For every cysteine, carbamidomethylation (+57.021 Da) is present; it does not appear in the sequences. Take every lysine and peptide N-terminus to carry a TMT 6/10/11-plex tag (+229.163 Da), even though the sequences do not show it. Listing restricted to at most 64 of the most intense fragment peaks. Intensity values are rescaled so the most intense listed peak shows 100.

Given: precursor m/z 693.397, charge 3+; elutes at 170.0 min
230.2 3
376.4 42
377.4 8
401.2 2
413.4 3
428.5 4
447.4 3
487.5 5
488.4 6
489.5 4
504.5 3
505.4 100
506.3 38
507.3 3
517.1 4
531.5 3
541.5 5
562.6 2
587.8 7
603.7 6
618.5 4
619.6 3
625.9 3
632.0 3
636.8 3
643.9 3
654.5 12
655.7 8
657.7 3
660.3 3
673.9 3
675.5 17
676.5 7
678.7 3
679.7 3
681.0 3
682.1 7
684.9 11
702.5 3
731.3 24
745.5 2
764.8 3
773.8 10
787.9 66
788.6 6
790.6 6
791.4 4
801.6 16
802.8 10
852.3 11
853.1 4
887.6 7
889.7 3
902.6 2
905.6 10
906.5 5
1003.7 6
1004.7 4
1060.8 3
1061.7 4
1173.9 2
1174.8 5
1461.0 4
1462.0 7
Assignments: y1 +K (376.4), y2 +E (505.4), y3 +I (618.5), y4 +G (675.5), y5 +D (790.6), y6 +D (905.6), b2 +VV (428.5), b3 +L (541.5), b4 +L (654.5), b5 +F (801.6), b7 +SD (1003.7), b8 +G (1060.8), b9 +L (1173.9), b11++ +DD (702.5), b12 +G (1461.0), b12++ (731.3), b13++ +I (787.9), b14++ +E (852.3), y2-NH3 (488.4), y6-H2O (887.6), y1 M+1 (377.4), y2 M+1 (506.3), y4 M+1 (676.5), b5 M+1 (802.8), y6 M+1 (906.5), b7 M+1 (1004.7)
Likeliest peptide: VVLLFSDGLDDGIEK
Assignment confidence: high, 99%
Modified residues: only the fixed ones | Bonds covered: 12 of 14 | Protein: Collagen alpha-6(VI) chain (Col6a6, Q8C6K9)

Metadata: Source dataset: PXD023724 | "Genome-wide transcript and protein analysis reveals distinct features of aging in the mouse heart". Source organism: Mus musculus. Whole hearts lysed in SDS buffer, reduced/alkylated, methanol/chloroform precipitated, Lys-C/trypsin digested, TMT 10-plex labelled, basic reversed-phase fractionated into 24 fractions, LC-MS/MS on Orbitrap Fusion. Sample conditions: strain: Diversity Outbred; material: heart; mixed in run: 10 mice of ages 6, 12 and 18 months, both sexes. Digestion was done with trypsin. Mass spectrometer Orbitrap Fusion, fragmentation CID. MS2 resolution: low (0.5 m/z tolerance).